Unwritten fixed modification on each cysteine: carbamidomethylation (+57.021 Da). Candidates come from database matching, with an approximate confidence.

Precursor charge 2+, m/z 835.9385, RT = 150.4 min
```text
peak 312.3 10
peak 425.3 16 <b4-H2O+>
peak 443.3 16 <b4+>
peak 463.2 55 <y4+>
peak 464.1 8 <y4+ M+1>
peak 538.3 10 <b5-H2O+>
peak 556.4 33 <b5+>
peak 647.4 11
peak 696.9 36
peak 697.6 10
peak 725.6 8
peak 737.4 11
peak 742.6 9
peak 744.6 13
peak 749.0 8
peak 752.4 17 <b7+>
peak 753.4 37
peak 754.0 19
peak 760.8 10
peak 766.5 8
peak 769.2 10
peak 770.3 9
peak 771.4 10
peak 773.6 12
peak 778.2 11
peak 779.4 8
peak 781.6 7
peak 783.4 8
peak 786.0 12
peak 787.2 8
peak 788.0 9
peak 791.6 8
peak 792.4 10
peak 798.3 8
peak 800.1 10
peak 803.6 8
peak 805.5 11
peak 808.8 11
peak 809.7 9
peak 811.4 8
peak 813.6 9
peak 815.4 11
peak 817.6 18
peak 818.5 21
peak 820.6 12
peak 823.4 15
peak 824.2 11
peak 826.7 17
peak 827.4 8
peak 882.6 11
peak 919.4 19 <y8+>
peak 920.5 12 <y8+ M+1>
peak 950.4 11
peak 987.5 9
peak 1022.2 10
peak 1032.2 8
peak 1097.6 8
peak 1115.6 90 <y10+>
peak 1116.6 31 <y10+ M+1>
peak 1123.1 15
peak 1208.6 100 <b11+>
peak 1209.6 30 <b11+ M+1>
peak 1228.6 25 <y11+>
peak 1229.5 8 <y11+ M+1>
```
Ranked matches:
1) N(+0.98)ITILPVDNQVPEAF (85%)
Monoisotopic mass: 1669.8563 Da | Precursor mass error: +3.7 ppm | Bond coverage: 4 of 14 | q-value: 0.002 | Organism: Homo sapiens | Stretches of unproven order: N1-I4, P6-V7, D8-V11, P12-F15

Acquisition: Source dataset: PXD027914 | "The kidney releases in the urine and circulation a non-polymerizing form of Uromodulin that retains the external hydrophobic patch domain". The sample analysed here came from Homo sapiens. Sample conditions: method: Orbitrap Fusion Lumos, chymotrypsin digest, CID. The protease used was chymotrypsin. Peptide fragmentation: CID. Fragment tolerance: 0.5 m/z.